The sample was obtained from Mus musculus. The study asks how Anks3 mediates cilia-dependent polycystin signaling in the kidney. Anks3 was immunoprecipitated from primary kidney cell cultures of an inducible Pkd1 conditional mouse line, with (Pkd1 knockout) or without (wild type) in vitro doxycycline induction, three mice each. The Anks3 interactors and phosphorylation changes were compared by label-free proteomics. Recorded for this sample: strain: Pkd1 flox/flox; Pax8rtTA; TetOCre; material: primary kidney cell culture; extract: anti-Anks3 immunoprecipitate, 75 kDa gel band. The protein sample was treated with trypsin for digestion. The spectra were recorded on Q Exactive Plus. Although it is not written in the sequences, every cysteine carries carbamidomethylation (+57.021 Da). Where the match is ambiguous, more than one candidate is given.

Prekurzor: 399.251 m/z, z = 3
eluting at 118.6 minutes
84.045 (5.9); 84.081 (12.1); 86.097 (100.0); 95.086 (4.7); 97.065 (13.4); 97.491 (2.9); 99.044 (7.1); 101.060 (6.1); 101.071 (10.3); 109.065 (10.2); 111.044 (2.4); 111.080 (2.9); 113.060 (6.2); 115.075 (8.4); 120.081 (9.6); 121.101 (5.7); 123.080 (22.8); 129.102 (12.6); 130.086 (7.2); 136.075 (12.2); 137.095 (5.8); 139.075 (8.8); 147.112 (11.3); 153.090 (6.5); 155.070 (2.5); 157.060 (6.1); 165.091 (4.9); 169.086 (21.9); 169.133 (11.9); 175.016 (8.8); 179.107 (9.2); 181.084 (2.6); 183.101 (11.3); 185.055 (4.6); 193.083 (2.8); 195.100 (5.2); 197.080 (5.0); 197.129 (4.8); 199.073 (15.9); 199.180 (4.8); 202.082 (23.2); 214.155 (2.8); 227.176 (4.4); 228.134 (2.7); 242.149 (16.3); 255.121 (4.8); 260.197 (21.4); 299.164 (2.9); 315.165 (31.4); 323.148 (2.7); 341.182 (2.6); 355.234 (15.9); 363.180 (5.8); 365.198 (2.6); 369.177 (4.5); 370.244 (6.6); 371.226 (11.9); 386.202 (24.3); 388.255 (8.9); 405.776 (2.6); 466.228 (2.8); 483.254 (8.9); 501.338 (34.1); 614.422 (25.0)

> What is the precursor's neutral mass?
1194.731 Da. Working: subtract the proton mass 1.00728 from the m/z, then multiply by 3.

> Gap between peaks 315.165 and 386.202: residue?
A difference of 71.037 is observed; it matches alanine (A), residue mass 71.037.

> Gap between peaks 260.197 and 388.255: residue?
Subtraction gives 128.058, which matches the residue mass of glutamine (Q) (128.059).

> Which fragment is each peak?
86.10 [imm(L/I)], 501.34 [y4+], 315.17 [b3+], 614.42 [y5+], 386.20 [b4+], 202.08 [b2+], 260.20 [y2+], 242.15 [internal LQ], 355.23 [internal ILQ], 129.10 [y1-H2O+], 84.08 [imm(K-NH3)], 371.23 [y3-NH3+], 169.13 [internal PV-CO], 147.11 [y1+], 101.07 [imm(Q)], 483.25 [b5+], 388.26 [y3+], 130.09 [y1-NH3+], 370.24 [y3-H2O+], 84.05 [imm(Q-NH3)], 197.13 [internal PV], 199.18 [internal IL-CO], 185.06 [b2-NH3+], 369.18 [b4-NH3+], 227.18 [internal IL], 466.23 [b5-NH3+], 214.16 [internal LQ-CO], 228.13 [internal NL], 405.78 [y7++]

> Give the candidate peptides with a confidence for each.
  SNLAPVILQLK	0.99

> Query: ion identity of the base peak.
Identity of m/z 86.097: imm(L/I) - the immonium ion of leucine or isoleucine.

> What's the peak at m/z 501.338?
The peak at m/z 501.338 is assigned to y4+, which represents the last 4 residues (LQLK), charge 1+.